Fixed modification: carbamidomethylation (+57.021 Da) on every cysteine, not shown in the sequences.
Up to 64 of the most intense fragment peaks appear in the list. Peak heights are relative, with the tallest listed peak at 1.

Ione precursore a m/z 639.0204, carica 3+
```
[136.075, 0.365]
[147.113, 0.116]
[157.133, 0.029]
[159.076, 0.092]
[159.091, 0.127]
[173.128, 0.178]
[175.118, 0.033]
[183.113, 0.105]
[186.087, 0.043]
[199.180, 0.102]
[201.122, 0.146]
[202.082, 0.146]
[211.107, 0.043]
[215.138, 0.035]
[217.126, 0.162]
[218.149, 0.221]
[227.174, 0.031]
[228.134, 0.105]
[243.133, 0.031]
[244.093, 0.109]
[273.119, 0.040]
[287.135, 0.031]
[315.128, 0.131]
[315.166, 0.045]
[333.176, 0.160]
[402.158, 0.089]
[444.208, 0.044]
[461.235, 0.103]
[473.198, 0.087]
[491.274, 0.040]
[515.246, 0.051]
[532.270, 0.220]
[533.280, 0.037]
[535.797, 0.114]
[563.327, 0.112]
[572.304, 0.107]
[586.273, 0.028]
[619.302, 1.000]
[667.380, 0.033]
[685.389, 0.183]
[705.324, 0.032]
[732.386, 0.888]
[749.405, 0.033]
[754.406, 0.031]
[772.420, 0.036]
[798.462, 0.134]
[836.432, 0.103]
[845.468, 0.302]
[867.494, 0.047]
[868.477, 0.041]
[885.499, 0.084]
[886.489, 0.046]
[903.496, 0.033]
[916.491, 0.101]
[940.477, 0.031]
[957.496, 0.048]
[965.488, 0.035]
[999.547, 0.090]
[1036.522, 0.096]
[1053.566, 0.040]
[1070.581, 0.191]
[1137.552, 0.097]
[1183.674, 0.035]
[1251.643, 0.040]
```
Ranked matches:
1. LNSKEILSNALISAQDAK: 0.99
Modified residues: none
Formula: C82H143N23O29
Theoretical neutral mass: 1914.0422 Da
Precursor error: -1.5 ppm
Share of listed intensity explained: 73%
Cleavages seen: 15 of 17
Protein: 5'-nucleotidase C-terminal domain-containing protein (IGS65_002255, A0AAX1K3E7)
Location: 363-380
Measured neutral mass: 1914.039 Da
Order taken from the database: L1-N2, K4-E5
Interpreted peaks:
y1 147.11
int. SA 159.08
int. NA 186.09
int. IL-CO 199.18
y2-NH3 201.12
int. NS 202.08
b2-NH3 211.11
int. EI-CO 215.14
y2 218.15
int. IL 227.17
b2 228.13
int. EI 243.13
int. QD 244.09
int. SNA 273.12
int. SAQ 287.14
int. AQD 315.13
b3 315.17
y3 333.18
int. SAQD 402.16
y4-NH3 444.21
y4 461.24
b9-H2O++ 491.27
y5-NH3 515.25
y5 532.27
b10++ 535.80
b5 572.30
y6 619.30
b6-H2O 667.38
b6 685.39
y7 732.39
b7 798.46
y8 845.47
b8-H2O 867.49
b8-NH3 868.48
b8 885.50
b9 999.55
b10-NH3 1053.57
b10 1070.58
b11 1183.67

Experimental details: The sample under study is from Streptococcus mutans serotype C. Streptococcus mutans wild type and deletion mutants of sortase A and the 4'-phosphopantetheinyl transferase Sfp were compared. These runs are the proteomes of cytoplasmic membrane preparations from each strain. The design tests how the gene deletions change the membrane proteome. Sample conditions: material: cytoplasmic membrane; medium: Terleckyj defined medium; genotype: srtA deletion. The proteins were cleaved with trypsin. Analysis was carried out on Q Exactive HF.